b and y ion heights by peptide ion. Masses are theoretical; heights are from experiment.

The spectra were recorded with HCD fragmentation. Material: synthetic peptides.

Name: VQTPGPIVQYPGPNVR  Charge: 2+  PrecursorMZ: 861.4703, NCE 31
[175.119,8] "y(1)"
[228.134,35] "b(2)"
[329.182,16] "b(3)"
[426.235,2] "b(4)"
[485.283,3] "y(4)"
[542.305,4] "y(5)"
[620.346,17] "y(11)²⁺"
[639.357,64] "y(6)"
[648.857,6] "y(12)²⁺"
[693.393,2] "b(7)"
[697.383,100] "y(13)²⁺"
[747.907,40] "y(14)²⁺"
[802.421,26] "y(7)"
[930.479,34] "y(8)"
[1029.548,28] "y(9)"
[1083.583,2] "b(10)"
[1142.632,4] "y(10)"
[1239.684,15] "y(11)"
[1296.706,15] "y(12)"
[1393.759,46] "y(13)"
[1494.806,12] "y(14)"

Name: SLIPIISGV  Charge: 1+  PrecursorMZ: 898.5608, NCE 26
[175.108,1] "y(2)"
[201.123,4] "b(2)"
[262.140,1] "y(3)"
[314.207,6] "b(3)"
[375.224,7] "y(4)"
[411.260,20] "b(4)"
[488.308,1] "y(5)"
[524.344,18] "b(5)"
[585.361,100] "y(6)"
[637.428,16] "b(6)"
[698.445,6] "y(7)"
[724.460,6] "b(7)"
[781.482,2] "b(8)"

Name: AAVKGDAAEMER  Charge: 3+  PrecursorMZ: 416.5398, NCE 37
[143.081,19] "b(2)"
[175.119,100] "y(1)"
[242.150,5] "b(3)"
[304.162,29] "y(2)"
[370.245,2] "b(4)"
[407.209,2] "b(9)²⁺"
[435.202,70] "y(3)"
[503.735,5] "y(9)²⁺"
[542.293,21] "b(6)"
[564.245,55] "y(4)"
[613.330,21] "b(7)"
[635.282,14] "y(5)"
[684.367,2] "b(8)"
[706.319,18] "y(6)"
[821.346,5] "y(7)"
[878.367,26] "y(8)"
[1006.462,5] "y(9)"

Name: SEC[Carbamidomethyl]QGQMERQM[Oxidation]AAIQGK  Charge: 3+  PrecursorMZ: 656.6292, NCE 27
[147.113,1] "y(1)"
[204.134,7] "y(2)"
[217.082,33] "b(2)"
[332.193,6] "y(3)"
[377.113,17] "b(3)"
[445.277,3] "y(4)"
[505.171,6] "b(4)"
[509.777,14] "y(9)²⁺"
[516.314,2] "y(5)"
[553.721,1] "b(9)²⁺"
[562.193,4] "b(5)"
[574.298,19] "y(10)²⁺"
[587.351,5] "y(6)"
[617.751,2] "b(10)²⁺"
[639.818,32] "y(11)²⁺"
[690.251,3] "b(6)"
[691.268,2] "b(11)²⁺"
[703.848,16] "y(12)²⁺"
[726.787,1] "b(12)²⁺"
[732.358,100] "y(13)²⁺"
[734.387,3] "y(7)"
[762.305,2] "b(13)²⁺"
[796.388,52] "y(14)²⁺"
[821.292,2] "b(7)"
[862.445,2] "y(8)"
[876.403,86] "y(15)²⁺"
[940.924,1] "y(16)²⁺"
[950.334,1] "b(8)"

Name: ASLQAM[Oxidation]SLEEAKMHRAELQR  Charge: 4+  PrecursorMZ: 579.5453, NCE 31
[159.076,20] "b(2)"
[175.119,7] "y(1)"
[400.219,8] "b(4)"
[520.775,8] "y(8)²⁺"
[566.630,13] "y(14)³⁺"
[584.822,8] "y(9)²⁺"
[615.642,29] "y(15)³⁺"
[620.341,15] "y(10)²⁺"
[633.973,7] "b(17)³⁺"
[639.321,100] "y(16)³⁺"
[682.007,37] "y(17)³⁺"
[684.862,17] "y(11)²⁺"
[719.702,19] "y(18)³⁺"
[748.712,9] "y(19)³⁺"
[749.383,48] "y(12)²⁺"
[805.925,11] "y(13)²⁺"
[849.441,42] "y(14)²⁺"
[922.959,9] "y(15)²⁺"
[958.477,22] "y(16)²⁺"

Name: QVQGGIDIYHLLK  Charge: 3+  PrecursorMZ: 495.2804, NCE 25
[147.113,22] "y(1)"
[228.134,19] "b(2)"
[260.197,5] "y(2)"
[337.205,6] "y(5)²⁺"
[393.747,23] "y(6)²⁺"
[451.261,28] "y(7)²⁺"
[510.340,21] "y(4)"
[536.313,19] "y(9)²⁺"
[564.824,100] "y(10)²⁺"
[628.854,37] "y(11)²⁺"
[673.403,43] "y(5)"
[786.487,7] "y(6)"
[901.514,31] "y(7)"

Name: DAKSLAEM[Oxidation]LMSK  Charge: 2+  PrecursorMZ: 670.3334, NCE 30
[147.113,20] "y(1)"
[187.071,6] "b(2)"
[234.145,29] "y(2)"
[315.166,15] "b(3)"
[365.185,15] "y(3)"
[402.198,24] "b(4)"
[431.702,7] "b(8)²⁺"
[478.269,7] "y(4)"
[515.282,12] "b(5)"
[577.301,59] "y(10)²⁺"
[586.320,10] "b(6)"
[612.820,38] "y(11)²⁺"
[625.305,7] "y(5)"
[715.362,3] "b(7)"
[754.347,21] "y(6)"
[825.384,52] "y(7)"
[862.398,8] "b(8)"
[938.469,38] "y(8)"
[975.482,9] "b(9)"
[1025.501,100] "y(9)"
[1106.522,6] "b(10)"
[1153.596,5] "y(10)"
[1193.554,3] "b(11)"

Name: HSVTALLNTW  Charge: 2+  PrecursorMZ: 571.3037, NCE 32
[205.097,68] "y(1)"
[225.098,22] "b(2)"
[306.145,63] "y(2)"
[324.167,8] "b(3)"
[361.713,4] "b(7)²⁺"
[425.214,8] "b(4)"
[469.259,8] "b(9)²⁺"
[496.251,44] "b(5)"
[609.336,100] "b(6)"
[722.420,56] "b(7)"
[818.441,7] "y(7)"
[836.462,31] "b(8)"
[937.510,12] "b(9)"